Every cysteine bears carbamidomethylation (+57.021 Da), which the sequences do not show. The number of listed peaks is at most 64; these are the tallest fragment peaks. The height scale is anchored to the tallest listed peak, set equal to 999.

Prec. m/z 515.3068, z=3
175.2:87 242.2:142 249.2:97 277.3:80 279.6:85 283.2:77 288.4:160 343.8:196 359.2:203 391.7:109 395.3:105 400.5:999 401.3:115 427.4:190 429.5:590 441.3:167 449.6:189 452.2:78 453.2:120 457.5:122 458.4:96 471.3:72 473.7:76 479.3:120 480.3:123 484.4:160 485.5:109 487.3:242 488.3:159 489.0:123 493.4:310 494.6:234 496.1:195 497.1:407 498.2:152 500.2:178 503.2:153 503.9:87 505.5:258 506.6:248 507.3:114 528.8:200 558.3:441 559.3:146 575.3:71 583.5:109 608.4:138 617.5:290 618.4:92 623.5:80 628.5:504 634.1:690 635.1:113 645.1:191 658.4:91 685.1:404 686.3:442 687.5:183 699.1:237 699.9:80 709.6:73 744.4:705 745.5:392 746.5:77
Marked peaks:
m/z 175.2: y(1) +R
m/z 359.2: y(3) +AL
m/z 487.3: y(4) +Q
m/z 558.3: y(5) +A
m/z 686.3: y(6) +Q
m/z 343.8: y(6)^2
m/z 400.5: y(7)^2 +L
m/z 583.5: y(11)^2
m/z 634.1: y(12)^2 +T
m/z 744.4: b(7)
m/z 429.5: b(8)^2 +L
m/z 493.4: b(9)^2 +Q
m/z 528.8: b(10)^2 +A
m/z 628.5: b(12)^2 +QA
m/z 685.1: b(13)^2 +L
m/z 559.3: y(5) iso1
m/z 687.5: y(6) iso1
m/z 745.5: b(7) iso1
Candidate: YITPVAVLQAQALR with an M+1 precursor
Estimated confidence: almost certain
Mods: none | Elemental formula: C71H119N19O19 | Monoisotopic mass: 1541.8930 Da | Intensity explained: 52% | Source protein: Hypothetical_protein_-_conserved (LINF_320019600, A0A6L0XWU9) | Location: 401-414

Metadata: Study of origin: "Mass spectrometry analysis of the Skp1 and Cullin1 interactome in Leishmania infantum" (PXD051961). The sample is from Leishmania infantum. Experimental condition: material: promastigote cells; genotype: 3xmyc-mCherry::SKP1 tagged; treatment: anti-myc pull-down, bait SKP1; extract: anti-myc immunoprecipitate, on-bead tryptic digest. The protease used was trypsin. Acquisition: CID on LTQ Orbitrap Velos. Fragments were measured at unit resolution, so match them within 0.5 m/z.